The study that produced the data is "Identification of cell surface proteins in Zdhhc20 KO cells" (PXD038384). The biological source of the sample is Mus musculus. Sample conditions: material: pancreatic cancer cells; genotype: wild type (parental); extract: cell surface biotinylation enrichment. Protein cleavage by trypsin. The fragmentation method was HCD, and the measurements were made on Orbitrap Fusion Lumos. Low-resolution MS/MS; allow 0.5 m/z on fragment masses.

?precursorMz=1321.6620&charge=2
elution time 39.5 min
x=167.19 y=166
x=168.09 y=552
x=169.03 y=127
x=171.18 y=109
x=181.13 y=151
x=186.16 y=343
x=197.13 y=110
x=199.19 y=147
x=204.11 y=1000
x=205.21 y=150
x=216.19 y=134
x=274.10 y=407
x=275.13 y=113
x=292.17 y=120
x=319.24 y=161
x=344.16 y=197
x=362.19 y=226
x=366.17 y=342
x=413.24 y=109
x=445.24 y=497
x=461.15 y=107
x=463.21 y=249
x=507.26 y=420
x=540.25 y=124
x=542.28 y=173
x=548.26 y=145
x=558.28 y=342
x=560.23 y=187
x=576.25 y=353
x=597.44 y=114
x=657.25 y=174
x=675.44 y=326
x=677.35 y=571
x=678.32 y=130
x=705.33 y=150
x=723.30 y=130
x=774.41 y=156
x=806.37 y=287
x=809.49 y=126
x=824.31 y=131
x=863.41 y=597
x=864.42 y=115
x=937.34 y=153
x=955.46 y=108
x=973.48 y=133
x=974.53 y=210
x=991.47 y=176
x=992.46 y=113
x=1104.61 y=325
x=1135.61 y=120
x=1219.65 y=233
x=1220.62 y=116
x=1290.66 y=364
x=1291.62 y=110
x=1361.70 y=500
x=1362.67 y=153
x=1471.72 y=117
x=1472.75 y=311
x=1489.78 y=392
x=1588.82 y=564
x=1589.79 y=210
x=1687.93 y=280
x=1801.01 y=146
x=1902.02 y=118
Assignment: ESYPTYTLVVQAADLQGEGLSTTAK [99%]
Chemical formula: C116H184N28O42; Monoisotopic mass: 2641.3123 Da; Precursor error: -1.1 ppm; Backbone bonds with an ion: 15 of 24; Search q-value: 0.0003; Source protein: Cadherin-1 (Cdh1, P09803); Residues whose order the peaks leave open: E1-Y6, G19-L20, S21-T22, T23-K25
Fragment assignments:
- 199.19: b2-H2O
- 319.24: y3
- 362.19: b3-H2O
- 507.26: y5
- 560.23: b5-H2O
- 677.35: y7
- 678.32: y7 13C
- 723.30: b6-H2O
- 806.37: y8
- 824.31: b7-H2O
- 863.41: y9
- 864.42: y9 13C
- 937.34: b8-H2O
- 955.46: b8
- 973.48: y10-H2O
- 974.53: y10-NH3
- 991.47: y10
- 992.46: y10 13C
- 1104.61: y11
- 1135.61: b10-H2O
- 1219.65: y12
- 1220.62: y12 13C
- 1290.66: y13
- 1291.62: y13 13C
- 1361.70: y14
- 1362.67: y14 13C
- 1471.72: y15-H2O
- 1472.75: y15-NH3
- 1489.78: y15
- 1588.82: y16
- 1589.79: y16 13C
- 1687.93: y17
- 1801.01: y18
- 1902.02: y19